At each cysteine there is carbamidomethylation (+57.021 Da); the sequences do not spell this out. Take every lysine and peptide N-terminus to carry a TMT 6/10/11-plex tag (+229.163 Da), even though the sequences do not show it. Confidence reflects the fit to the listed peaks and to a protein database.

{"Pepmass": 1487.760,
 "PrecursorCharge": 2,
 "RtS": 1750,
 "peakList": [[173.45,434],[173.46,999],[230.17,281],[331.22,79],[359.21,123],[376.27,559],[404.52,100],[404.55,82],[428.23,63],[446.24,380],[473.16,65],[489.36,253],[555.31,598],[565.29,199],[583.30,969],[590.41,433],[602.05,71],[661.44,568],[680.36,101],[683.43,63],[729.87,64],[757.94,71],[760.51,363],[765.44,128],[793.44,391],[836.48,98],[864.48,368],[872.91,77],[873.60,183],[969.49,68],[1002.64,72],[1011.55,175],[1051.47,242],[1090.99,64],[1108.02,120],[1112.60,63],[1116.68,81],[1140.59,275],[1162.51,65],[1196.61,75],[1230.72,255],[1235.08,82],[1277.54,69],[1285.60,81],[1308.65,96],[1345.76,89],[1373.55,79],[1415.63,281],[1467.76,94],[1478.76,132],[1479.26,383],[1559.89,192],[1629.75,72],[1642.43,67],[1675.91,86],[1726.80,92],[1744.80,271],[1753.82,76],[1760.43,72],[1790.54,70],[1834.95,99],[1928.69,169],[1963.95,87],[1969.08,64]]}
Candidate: ESHPLAFECDTLDNNEIVATIK (very strong)
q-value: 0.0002 | Source protein: Sperm acrosome membrane-associated protein 1 (SPACA1, Q9HBV2) | Protein positions: 175-196 | Measured neutral mass: 2973.505 Da
Labelled peaks: 583.30 is b3, 555.31 is a3, 661.44 is y4, 376.27 is y1, 590.41 is y3, 793.44 is b5, 1479.26 is precursor-NH3++, 446.24 is b2, 864.48 is b6, 760.51 is y5, 1415.63 is b10, 230.17 is whole tag, 1140.59 is b8, 1744.80 is b13, 1230.72 is y9, 489.36 is y2, 1051.47 is b16++, 565.29 is b3-H2O, 1559.89 is y12, 873.60 is y6, 1011.55 is b7, 1478.76 is precursor-H2O++, 765.44 is a5, 359.21 is b1, 1108.02 is b17++, 680.36 is b4, 1834.95 is y14, 836.48 is a6, 1308.65 is y21++, 1726.80 is b13-H2O, 1345.76 is y10, 1963.95 is y15, 1235.08 is b20-NH3++, 1116.68 is y8, 331.22 is a1, 872.91 is b13++, 1196.61 is y19++, 1002.64 is y7, 1629.75 is b12, 473.16 is internal-DNNE, 428.23 is b2-H2O, 1112.60 is a8

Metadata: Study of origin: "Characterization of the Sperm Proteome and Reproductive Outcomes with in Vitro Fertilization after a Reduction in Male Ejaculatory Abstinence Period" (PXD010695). Taxon: Homo sapiens. Conditions of this sample: material: sperm from semen; clinical group: normal. Digestion: trypsin. Instrument and fragmentation method: Orbitrap Fusion, HCD.